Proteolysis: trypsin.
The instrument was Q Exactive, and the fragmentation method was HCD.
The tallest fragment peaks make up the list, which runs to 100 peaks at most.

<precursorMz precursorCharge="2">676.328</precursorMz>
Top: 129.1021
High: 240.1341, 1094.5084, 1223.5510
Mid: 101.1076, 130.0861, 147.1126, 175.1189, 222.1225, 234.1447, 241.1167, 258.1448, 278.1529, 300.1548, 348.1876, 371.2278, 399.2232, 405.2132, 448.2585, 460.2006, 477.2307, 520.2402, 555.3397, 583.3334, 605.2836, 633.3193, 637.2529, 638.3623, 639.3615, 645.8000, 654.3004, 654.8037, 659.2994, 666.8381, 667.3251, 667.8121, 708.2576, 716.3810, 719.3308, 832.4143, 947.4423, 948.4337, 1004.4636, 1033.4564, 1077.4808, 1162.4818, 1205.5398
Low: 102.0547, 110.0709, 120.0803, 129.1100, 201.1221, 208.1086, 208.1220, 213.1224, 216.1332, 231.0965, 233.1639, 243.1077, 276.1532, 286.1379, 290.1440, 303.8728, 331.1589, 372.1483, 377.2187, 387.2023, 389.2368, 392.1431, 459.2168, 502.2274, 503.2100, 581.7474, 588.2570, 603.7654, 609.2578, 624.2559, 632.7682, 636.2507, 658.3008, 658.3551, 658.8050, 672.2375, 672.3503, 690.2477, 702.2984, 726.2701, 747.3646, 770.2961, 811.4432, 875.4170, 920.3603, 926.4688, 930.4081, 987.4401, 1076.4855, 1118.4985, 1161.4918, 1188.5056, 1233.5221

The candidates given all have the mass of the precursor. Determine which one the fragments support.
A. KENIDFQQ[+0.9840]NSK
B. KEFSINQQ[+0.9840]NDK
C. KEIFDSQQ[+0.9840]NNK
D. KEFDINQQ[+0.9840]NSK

It is D, KEFDINQQ[+0.9840]NSK. Ion types: b and y; matched: 13 for A, 7 for B, 8 for C and 19 for D.

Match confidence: near certain, 99%
Assignments:
  147.11 y1
  234.14 y2
  348.19 y3
  477.23 y4
  605.28 y5
  719.33 y6
  832.41 y7
  947.44 y8
  1094.51 y9
  1223.55 y10
  258.14 b2
  405.21 b3
  520.24 b4
  633.32 b5
  747.36 b6
  875.42 b7
  1004.46 b8
  1118.50 b9
  1205.54 b10
  129.10 y1-H2O
  130.09 y1-NH3
  216.13 y2-H2O
  331.16 y3-NH3
  459.22 y4-H2O
  460.20 y4-NH3
  588.26 y5-NH3
  702.30 y6-NH3
  930.41 y8-NH3
  1077.48 y9-NH3
  603.77 y10-NH3++
  240.13 b2-H2O
  241.12 b2-NH3
  387.20 b3-H2O
  502.23 b4-H2O
  503.21 b4-NH3
  987.44 b8-NH3
  1188.51 b10-NH3
  101.11 a1
  377.22 a3
  667.33 p-H2O++
  667.81 p-NH3++
  243.11 internal NQ
  372.15 internal NQQ[+0.9840]
  392.14 internal EFD
  102.05 Imm-E
  120.08 Imm-F